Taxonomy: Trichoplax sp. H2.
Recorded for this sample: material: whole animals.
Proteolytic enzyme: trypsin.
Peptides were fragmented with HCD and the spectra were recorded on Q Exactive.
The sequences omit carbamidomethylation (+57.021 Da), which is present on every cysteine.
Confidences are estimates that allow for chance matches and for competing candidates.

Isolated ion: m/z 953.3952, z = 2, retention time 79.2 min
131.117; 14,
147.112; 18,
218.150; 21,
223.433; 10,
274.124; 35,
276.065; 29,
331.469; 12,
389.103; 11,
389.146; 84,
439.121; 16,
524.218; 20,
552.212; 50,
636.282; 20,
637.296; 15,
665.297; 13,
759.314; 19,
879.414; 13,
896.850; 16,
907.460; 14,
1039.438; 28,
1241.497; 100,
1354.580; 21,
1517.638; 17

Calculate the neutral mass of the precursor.
That works out to 1904.776 Da: (m/z − 1.00728) × 2.

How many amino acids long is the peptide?
Residue count: 16.

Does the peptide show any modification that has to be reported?
None.

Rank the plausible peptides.
ICDYISDCKDSSDEAK (high, 99%)

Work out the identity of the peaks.
y1 147.112 | y2 218.150 | b2 274.124 | int CD 276.065 | b3 389.146 | a4 524.218 | b4 552.212 | y6 636.282 | b5 665.297 | y13++ 759.314 | y8 879.414 | y15++ 896.850 | y9 1039.438 | y11 1241.497 | y12 1354.580 | y13 1517.638